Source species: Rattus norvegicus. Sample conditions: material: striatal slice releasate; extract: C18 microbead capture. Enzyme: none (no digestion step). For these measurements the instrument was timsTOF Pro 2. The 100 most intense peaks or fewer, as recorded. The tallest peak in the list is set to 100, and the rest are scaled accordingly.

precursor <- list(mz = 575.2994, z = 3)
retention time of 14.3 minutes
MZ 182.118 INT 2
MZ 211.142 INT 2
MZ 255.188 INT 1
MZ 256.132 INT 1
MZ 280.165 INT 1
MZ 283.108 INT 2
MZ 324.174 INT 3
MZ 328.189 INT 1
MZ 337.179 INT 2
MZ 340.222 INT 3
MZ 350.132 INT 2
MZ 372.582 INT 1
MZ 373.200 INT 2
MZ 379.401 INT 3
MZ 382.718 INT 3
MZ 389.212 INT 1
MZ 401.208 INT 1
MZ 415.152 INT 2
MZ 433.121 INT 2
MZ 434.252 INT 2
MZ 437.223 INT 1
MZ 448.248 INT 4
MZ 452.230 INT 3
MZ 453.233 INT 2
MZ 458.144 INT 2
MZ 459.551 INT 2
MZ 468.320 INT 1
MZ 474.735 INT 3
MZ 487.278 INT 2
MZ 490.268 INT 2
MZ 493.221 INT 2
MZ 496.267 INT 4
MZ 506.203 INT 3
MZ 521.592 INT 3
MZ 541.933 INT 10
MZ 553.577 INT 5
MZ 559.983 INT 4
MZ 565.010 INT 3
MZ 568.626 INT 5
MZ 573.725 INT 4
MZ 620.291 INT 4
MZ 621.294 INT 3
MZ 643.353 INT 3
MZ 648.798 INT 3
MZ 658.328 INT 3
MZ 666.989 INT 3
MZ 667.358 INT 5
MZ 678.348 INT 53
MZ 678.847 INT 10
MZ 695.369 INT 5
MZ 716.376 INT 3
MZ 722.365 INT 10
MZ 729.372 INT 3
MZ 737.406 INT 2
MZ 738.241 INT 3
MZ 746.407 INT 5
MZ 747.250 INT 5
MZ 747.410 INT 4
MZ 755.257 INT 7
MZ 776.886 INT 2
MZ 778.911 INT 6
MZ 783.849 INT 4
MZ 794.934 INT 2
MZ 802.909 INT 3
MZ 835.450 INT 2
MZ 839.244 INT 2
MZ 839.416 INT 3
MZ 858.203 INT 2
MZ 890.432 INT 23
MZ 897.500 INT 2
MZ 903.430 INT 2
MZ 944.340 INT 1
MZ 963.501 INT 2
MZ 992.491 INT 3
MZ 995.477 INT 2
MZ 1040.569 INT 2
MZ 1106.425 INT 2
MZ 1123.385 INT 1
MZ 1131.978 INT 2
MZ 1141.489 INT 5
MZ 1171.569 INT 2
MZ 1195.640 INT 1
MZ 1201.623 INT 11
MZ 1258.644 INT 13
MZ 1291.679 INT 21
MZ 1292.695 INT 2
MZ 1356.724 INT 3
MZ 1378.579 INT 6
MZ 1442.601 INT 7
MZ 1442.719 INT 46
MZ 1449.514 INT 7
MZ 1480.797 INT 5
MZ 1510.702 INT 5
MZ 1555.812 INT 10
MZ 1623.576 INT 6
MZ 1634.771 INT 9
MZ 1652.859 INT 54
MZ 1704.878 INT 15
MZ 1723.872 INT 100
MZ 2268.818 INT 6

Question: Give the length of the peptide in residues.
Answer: A total of 16 residues.

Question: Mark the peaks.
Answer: 490.268 -> y4, 890.432 -> y7, 1201.623 -> y10, 1258.644 -> y11, 678.348 -> y12++, 1442.719 -> y13, 1555.812 -> y14, 1652.859 -> y15, 746.407 -> b14++, 437.223 -> y7-NH3++, 1040.569 -> y9-CH4SO, 448.248 -> b5-H2O, 737.406 -> b14-H2O++, 794.934 -> b15-H2O++, 658.328 -> int PM[+15.9949]REK, 678.847 -> y12++ iso1

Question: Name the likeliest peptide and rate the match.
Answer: APISPGPLTPM[+15.9949]REKDV - 99%

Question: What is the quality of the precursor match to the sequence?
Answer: The calculated value is m/z 575.3064, and the resulting error is -12.2 ppm.

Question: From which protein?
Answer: Microtubule-associated protein 2 (Map2, P15146), residues 282 to 297.

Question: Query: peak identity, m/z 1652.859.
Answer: m/z 1652.859 represents y15, namely the last 15 residues (PISPGPLTPMREKDV), charge 1+.

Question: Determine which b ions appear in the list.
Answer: b14.